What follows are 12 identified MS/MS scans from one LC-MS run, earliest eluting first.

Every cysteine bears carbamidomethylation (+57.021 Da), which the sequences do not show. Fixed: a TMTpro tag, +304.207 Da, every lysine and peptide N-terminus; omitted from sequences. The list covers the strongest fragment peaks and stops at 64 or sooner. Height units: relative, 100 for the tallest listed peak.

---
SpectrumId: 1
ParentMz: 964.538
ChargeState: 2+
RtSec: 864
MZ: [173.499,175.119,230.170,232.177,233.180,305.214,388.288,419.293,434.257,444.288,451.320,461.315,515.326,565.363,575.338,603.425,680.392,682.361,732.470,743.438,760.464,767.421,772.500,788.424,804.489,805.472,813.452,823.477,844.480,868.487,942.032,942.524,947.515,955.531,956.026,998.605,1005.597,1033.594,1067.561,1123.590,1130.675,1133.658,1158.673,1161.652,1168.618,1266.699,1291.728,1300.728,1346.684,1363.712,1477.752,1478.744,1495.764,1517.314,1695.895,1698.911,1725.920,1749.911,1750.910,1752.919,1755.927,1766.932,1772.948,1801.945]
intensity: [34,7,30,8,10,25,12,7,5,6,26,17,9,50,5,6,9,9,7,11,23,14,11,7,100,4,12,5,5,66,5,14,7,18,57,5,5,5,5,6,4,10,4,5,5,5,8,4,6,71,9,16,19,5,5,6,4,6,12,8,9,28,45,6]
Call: RAVETTAQSDNK
Assignment confidence: near certain, 99%
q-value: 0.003
Ion assignments: 1363.712 = b(10); 956.026 = precursor-NH3^2+; 565.363 = y(2); 451.320 = y(1); 305.214 = whole tag; 760.464 = b(4); 955.531 = precursor-H2O^2+; 461.315 = b(1); 1478.744 = b(11) isotope; 767.421 = y(4); 743.438 = b(4)-NH3; 1133.658 = a(8); 1477.752 = b(11); 680.392 = y(3); 515.326 = b(2)-NH3; 682.361 = b(10)^2+; 732.470 = a(4); 1346.684 = b(10)-NH3; 603.425 = a(3); 1033.594 = b(7); 1168.618 = y(8); 1005.597 = a(7); 1067.561 = y(7); 844.480 = b(5)-NH3; 1161.652 = b(8)

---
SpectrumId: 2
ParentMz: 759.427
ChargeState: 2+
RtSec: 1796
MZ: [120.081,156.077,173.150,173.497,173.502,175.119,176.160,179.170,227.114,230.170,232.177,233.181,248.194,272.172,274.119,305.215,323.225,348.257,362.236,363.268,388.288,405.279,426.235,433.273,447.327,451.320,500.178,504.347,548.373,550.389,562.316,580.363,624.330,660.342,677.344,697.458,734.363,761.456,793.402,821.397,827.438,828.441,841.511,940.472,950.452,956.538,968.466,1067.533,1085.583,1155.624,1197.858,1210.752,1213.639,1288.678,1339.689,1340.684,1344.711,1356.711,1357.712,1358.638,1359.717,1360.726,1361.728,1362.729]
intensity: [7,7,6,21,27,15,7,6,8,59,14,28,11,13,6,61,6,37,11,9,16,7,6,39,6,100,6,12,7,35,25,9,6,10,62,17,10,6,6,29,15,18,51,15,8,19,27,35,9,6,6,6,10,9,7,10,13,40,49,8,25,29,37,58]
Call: QEDGSFVK
Assignment confidence: near certain, 99%
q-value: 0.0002
Ion assignments: 451.320 = y(1); 677.344 = b(3); 305.215 = whole tag; 841.511 = y(5); 433.273 = b(1); 550.389 = y(2); 1067.533 = b(7); 821.397 = b(5); 968.466 = b(6); 562.316 = b(2); 956.538 = y(6); 697.458 = y(3); 940.472 = a(6); 734.363 = b(4); 1085.583 = y(7); 950.452 = b(6)-H2O; 405.279 = a(1); 120.081 = Imm-F; 793.402 = a(5)

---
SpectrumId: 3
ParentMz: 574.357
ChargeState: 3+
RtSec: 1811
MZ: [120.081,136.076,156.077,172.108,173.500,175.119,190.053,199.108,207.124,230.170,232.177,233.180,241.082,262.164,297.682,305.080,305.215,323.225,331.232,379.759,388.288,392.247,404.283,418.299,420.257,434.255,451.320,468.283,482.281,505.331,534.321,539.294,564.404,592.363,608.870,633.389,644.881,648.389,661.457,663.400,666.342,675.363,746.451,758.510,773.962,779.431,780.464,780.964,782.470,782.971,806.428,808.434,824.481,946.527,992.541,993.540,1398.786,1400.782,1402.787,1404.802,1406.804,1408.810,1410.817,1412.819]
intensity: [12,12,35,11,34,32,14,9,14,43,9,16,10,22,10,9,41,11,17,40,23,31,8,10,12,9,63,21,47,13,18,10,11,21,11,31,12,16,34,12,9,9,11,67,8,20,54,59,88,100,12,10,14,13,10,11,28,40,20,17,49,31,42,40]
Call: SISASGRPPLK
Assignment confidence: near certain, 99%
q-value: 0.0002
Ion assignments: 758.510 = y(4); 451.320 = y(1); 482.281 = b(7)^2+; 305.215 = whole tag; 379.759 = y(4)^2+; 661.457 = y(3); 392.247 = b(1); 592.363 = b(3); 331.232 = y(3)^2+; 946.527 = b(7)-NH3; 505.331 = b(2); 663.400 = b(4); 564.404 = y(2); 608.870 = y(9)^2+

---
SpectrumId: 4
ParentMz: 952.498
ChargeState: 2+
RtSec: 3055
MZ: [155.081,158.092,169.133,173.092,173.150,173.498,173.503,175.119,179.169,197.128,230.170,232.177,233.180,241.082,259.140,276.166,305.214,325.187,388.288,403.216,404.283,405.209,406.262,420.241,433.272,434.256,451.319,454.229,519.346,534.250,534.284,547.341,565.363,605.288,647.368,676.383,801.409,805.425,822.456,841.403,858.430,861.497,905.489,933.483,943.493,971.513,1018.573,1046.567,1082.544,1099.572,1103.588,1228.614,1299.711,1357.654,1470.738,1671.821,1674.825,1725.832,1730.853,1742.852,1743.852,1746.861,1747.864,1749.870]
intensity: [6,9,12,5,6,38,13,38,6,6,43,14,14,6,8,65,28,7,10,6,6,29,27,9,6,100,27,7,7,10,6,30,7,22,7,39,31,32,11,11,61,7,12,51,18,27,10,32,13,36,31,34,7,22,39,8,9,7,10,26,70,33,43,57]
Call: ELEEQLGPVAEETR
Assignment confidence: near certain, 99%
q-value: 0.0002
Ion assignments: 434.256 = b(1); 276.166 = y(2); 858.430 = y(8); 933.483 = b(5); 1470.738 = y(13); 676.383 = b(3); 175.119 = y(1); 1099.572 = y(10); 1228.614 = y(11); 805.425 = b(4); 1046.567 = b(6); 1103.588 = b(7); 801.409 = y(7); 547.341 = b(2); 405.209 = y(3); 305.214 = whole tag; 971.513 = y(9); 406.262 = a(1); 605.288 = y(5); 1357.654 = y(12); 943.493 = precursor-H2O^2+; 1082.544 = y(10)-NH3; 169.133 = internal PV-CO; 905.489 = a(5); 841.403 = y(8)-NH3; 534.250 = y(4); 1018.573 = a(6); 158.092 = y(1)-NH3; 259.140 = y(2)-NH3; 325.187 = internal GPVA; 1299.711 = b(9); 519.346 = a(2); 155.081 = internal GP; 197.128 = internal PV

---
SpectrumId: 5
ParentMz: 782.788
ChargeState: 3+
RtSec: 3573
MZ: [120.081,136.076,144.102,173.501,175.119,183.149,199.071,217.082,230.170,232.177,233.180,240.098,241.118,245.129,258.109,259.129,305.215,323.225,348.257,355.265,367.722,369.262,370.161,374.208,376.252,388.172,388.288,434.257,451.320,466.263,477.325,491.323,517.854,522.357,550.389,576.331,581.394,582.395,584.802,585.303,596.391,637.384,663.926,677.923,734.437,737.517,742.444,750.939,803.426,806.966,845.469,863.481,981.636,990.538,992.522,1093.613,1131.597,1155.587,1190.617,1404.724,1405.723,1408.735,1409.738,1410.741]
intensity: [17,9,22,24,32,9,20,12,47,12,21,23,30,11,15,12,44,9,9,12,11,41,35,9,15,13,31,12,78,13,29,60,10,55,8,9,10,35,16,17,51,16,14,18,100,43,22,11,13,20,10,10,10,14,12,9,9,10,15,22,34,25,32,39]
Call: KPFPLYEEPDAK
Assignment confidence: near certain, 99%
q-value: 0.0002
Ion assignments: 734.437 = y(4); 451.320 = y(1); 491.323 = b(3)^2+; 522.357 = y(2); 596.391 = b(5)^2+; 305.215 = whole tag; 737.517 = b(1); 369.262 = b(1)^2+; 742.444 = b(7)^2+; 806.966 = b(8)^2+; 677.923 = b(6)^2+; 120.081 = Imm-F; 637.384 = y(3); 992.522 = y(6); 245.129 = internal PF; 367.722 = y(4)^2+; 1155.587 = y(7); 863.481 = y(5); 981.636 = b(3); 845.469 = y(5)-H2O; 136.076 = Imm-Y; 374.208 = internal PLY
Probable second peptide in the scan: AAEVANAAEFIR/2 at m/z 783.43, with 175.119 = y(1); 576.331 = b(3); 990.538 = y(9); 1131.597 = b(9); 1190.617 = y(11)

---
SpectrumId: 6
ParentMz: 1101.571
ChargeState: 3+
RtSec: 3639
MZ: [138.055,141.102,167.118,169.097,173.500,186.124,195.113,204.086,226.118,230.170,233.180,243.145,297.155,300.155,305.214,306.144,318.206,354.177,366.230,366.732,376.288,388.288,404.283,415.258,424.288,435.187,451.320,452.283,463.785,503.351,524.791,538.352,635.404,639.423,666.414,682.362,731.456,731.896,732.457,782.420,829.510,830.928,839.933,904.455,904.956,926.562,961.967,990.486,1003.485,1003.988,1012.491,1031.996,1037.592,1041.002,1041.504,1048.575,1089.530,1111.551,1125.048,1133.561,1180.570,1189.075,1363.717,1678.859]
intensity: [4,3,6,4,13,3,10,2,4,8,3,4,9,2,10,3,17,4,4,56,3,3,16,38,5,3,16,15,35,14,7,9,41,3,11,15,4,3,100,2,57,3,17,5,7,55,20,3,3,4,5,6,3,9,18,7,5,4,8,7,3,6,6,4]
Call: FPVREDLSDVTDEDTGPAQPPPPSK
Assignment confidence: near certain, 99%
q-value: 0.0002
Ion assignments: 732.457 = y(4); 829.510 = y(5); 366.732 = y(4)^2+; 926.562 = y(6); 635.404 = y(3); 415.258 = y(5)^2+; 463.785 = y(6)^2+; 961.967 = b(14)^2+; 1041.504 = b(16)^2+ isotope; 839.933 = b(12)^2+; 318.206 = y(3)^2+; 451.320 = y(1); 452.283 = b(1); 682.362 = b(9)^2+; 305.214 = whole tag; 195.113 = internal PP; 1041.002 = b(16)^2+; 538.352 = y(2); 297.155 = internal PAQ; 1125.048 = b(18)^2+; 524.791 = b(6)^2+; 904.956 = b(13)^2+ isotope; 1048.575 = b(6); 1031.996 = b(16)-H2O^2+; 1189.075 = b(19)^2+; 1363.717 = b(9); 167.118 = internal PP-CO; 1012.491 = b(15)^2+; 424.288 = a(1); 1089.530 = b(17)^2+; 904.455 = b(13)^2+; 1003.988 = b(15)-H2O^2+ isotope; 354.177 = internal GPAQ; 169.097 = internal PA; 226.118 = internal QP; 1678.859 = b(12); 1180.570 = b(19)-NH3^2+; 1037.592 = y(7)-NH3; 830.928 = b(12)-H2O^2+; 731.896 = b(10)^2+; 1003.485 = b(15)-H2O^2+; 141.102 = internal PA-CO; 782.420 = b(11)^2+

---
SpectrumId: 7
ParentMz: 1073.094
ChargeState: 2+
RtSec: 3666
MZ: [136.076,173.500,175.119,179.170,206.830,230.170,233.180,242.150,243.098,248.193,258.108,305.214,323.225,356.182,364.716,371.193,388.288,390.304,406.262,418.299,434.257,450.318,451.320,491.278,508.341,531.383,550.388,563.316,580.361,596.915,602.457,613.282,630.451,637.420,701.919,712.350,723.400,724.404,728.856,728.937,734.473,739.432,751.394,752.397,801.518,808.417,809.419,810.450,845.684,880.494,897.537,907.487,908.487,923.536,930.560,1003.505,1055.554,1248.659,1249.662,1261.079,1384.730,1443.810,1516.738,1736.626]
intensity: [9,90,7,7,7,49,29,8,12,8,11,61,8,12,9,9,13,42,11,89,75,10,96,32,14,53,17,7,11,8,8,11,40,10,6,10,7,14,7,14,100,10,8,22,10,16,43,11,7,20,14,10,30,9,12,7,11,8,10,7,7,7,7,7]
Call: ILVGNEGCTYPSVK
Assignment confidence: near certain, 99%
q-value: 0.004
Ion assignments: 734.473 = y(4); 451.320 = y(1); 418.299 = b(1); 305.214 = whole tag; 531.383 = b(2); 390.304 = a(1); 630.451 = b(3); 550.388 = y(2); 897.537 = y(5); 930.560 = b(6); 1249.662 = b(9) isotope; 637.420 = y(3); 801.518 = b(5); 136.076 = Imm-Y; 1248.659 = b(9); 602.457 = a(3)

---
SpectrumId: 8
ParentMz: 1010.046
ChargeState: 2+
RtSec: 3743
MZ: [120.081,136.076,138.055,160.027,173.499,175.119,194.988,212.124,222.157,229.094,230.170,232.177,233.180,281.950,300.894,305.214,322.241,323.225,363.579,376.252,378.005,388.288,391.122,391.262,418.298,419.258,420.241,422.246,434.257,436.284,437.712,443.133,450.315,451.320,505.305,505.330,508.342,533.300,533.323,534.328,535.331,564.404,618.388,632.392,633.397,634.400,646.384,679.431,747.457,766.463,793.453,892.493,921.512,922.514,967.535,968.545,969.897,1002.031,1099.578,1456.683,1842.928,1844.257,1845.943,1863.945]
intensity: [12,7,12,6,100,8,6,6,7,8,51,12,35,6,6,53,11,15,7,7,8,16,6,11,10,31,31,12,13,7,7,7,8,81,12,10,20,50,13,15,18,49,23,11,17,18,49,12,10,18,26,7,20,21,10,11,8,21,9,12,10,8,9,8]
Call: NNLFQMSNSDIK
Assignment confidence: near certain, 99%
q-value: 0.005
Ion assignments: 451.320 = y(1); 305.214 = whole tag; 533.300 = b(2); 564.404 = y(2); 646.384 = b(3); 419.258 = b(1); 793.453 = b(4); 618.388 = a(3); 922.514 = b(5) isotope; 921.512 = b(5); 766.463 = y(4); 120.081 = Imm-F; 679.431 = y(3); 505.305 = a(2); 391.262 = a(1); 968.545 = y(6) isotope; 967.535 = y(6)

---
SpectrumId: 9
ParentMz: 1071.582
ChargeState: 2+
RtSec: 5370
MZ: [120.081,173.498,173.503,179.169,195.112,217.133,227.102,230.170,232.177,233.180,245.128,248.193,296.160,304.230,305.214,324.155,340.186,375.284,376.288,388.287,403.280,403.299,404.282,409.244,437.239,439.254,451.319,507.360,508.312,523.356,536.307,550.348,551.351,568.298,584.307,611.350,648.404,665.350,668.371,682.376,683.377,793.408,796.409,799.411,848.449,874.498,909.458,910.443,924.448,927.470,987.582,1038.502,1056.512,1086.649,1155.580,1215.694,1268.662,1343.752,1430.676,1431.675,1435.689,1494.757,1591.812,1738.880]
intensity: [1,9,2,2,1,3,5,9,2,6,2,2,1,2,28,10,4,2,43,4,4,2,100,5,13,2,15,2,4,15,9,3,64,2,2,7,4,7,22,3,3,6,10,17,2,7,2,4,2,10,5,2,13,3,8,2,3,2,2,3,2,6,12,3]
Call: VFPPEIVEQMGCK
Assignment confidence: near certain, 99%
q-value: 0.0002
Ion assignments: 404.282 = b(1); 551.351 = b(2); 376.288 = a(1); 305.214 = whole tag; 668.371 = y(3); 799.411 = y(4); 451.319 = y(1); 523.356 = a(2); 437.239 = internal PPEI; 1056.512 = y(6); 1591.812 = y(11); 927.470 = y(5); 324.155 = internal PPE; 796.409 = y(11)^2+; 536.307 = internal PPEIV; 1155.580 = y(7); 611.350 = y(2); 665.350 = internal PPEIVE; 874.498 = b(5); 1494.757 = y(10); 987.582 = b(6); 227.102 = internal PE; 910.443 = y(5)-NH3; 340.186 = internal PEI; 648.404 = b(3); 1086.649 = b(7); 217.133 = internal FP-CO; 1268.662 = y(8); 1738.880 = y(12); 1215.694 = b(8); 1343.752 = b(9); 1038.502 = y(6)-H2O; 245.128 = internal FP; 439.254 = internal PEIV; 568.298 = internal PEIVE; 195.112 = internal PP; 120.081 = Imm-F

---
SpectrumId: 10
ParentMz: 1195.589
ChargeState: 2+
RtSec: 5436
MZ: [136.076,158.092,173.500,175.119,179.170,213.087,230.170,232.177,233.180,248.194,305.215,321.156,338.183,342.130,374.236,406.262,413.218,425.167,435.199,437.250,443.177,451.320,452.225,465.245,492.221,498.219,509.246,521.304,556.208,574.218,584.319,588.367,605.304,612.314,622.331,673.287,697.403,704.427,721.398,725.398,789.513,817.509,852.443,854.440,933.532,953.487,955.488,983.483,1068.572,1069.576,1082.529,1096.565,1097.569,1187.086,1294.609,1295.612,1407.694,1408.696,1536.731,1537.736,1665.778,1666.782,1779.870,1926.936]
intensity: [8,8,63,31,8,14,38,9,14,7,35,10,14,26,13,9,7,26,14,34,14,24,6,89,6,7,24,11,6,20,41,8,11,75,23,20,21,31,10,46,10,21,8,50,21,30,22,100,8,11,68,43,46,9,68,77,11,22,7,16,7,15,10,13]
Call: CFIEEIPDETMVIGNYR
Assignment confidence: near certain, 99%
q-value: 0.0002
Ion assignments: 983.483 = b(5); 465.245 = b(1); 1295.612 = y(11) isotope; 612.314 = b(2); 1082.529 = y(9); 1294.609 = y(11); 854.440 = b(4); 725.398 = b(3); 1097.569 = b(6) isotope; 1096.565 = b(6); 584.319 = a(2); 305.215 = whole tag; 437.250 = a(1); 175.119 = y(1); 953.487 = y(8); 342.130 = internal PDE; 509.246 = y(4); 622.331 = y(5); 955.488 = a(5); 697.403 = a(3); 574.218 = internal PDETM; 673.287 = internal PDETMV; 443.177 = internal PDET; 338.183 = y(2); 435.199 = y(3)-NH3; 213.087 = internal PD; 1407.694 = y(12); 605.304 = y(5)-NH3; 721.398 = y(6); 321.156 = y(2)-NH3; 1187.086 = precursor-NH3^2+; 852.443 = y(7); 158.092 = y(1)-NH3; 136.076 = Imm-Y; 1068.572 = a(6); 1665.778 = y(14); 1536.731 = y(13); 452.225 = y(3); 492.221 = y(4)-NH3

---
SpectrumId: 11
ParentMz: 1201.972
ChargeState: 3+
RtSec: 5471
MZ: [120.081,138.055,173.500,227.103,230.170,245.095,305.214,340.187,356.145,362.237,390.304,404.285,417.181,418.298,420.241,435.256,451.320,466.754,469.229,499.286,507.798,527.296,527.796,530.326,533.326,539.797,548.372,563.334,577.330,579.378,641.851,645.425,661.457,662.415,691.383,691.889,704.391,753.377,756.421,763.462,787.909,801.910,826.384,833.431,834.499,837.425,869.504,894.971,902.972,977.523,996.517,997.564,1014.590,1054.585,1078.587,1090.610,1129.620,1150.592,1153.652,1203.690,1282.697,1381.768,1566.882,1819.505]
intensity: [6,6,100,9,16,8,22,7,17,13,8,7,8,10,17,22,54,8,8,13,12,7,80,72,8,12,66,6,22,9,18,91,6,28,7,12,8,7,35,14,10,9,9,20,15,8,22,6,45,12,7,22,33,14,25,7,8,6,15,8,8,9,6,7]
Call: GPAPELQGVEVALAPEELELDPM(ox)AM(ox)TQK
Assignment confidence: very likely, 90%
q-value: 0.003
Ion assignments: 530.326 = b(3); 451.320 = y(1); 756.421 = b(5); 662.415 = y(3)-H2O; 1078.587 = y(7)-CH4SO; 997.564 = b(7); 869.504 = b(6); 305.214 = whole tag; 356.145 = internal PEE; 1153.652 = b(9); 834.499 = y(5)-CH4SO; 763.462 = y(4)-CH4SO; 1054.585 = b(8); 362.237 = b(1); 1381.768 = b(11); 579.378 = y(2); 469.229 = internal PEEL; 1282.697 = b(10); 340.187 = internal PEL

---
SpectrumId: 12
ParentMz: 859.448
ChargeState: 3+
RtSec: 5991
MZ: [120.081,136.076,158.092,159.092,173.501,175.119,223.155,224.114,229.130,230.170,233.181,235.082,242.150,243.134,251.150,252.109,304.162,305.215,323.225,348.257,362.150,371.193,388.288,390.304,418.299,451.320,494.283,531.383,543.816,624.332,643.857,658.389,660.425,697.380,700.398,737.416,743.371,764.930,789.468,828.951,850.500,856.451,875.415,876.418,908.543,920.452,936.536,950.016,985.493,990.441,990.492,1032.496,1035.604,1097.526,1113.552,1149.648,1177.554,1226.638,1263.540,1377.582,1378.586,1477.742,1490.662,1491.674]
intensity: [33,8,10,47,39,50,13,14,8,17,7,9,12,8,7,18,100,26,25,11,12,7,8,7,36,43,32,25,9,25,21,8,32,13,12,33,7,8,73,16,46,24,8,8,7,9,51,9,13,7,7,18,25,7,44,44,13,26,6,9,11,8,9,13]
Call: LLEEFVNHIQELQIM(ox)DER
Assignment confidence: near certain, 99%
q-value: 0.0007
Ion assignments: 304.162 = y(2); 789.468 = b(4); 936.536 = b(5); 175.119 = y(1); 1149.648 = b(7); 1113.552 = y(9)-CH4SO; 418.299 = b(1); 120.081 = Imm-F; 660.425 = b(3); 305.215 = whole tag; 1226.638 = y(10)-CH4SO; 531.383 = b(2); 1035.604 = b(6); 856.451 = y(7)-CH4SO; 643.857 = b(8)^2+; 252.109 = internal NH; 828.951 = b(11)^2+; 224.114 = internal NH-CO; 1177.554 = y(9); 223.155 = internal HI-CO; 985.493 = y(8)-CH4SO; 700.398 = b(9)^2+; 242.150 = internal IQ; 158.092 = y(1)-NH3; 920.452 = y(7); 243.134 = internal LE; 1477.742 = y(12)-CH4SO; 743.371 = y(6)-CH4SO; 908.543 = a(5); 371.193 = internal IQE; 390.304 = a(1); 251.150 = internal HI

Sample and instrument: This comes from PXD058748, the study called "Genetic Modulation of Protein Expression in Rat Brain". Taxon: Rattus norvegicus. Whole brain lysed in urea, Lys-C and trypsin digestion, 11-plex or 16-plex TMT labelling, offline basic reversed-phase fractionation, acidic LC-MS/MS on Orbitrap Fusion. The sample: material: whole brain. Enzyme used for proteolysis: trypsin. Recorded with HCD fragmentation (instrument: Orbitrap Fusion).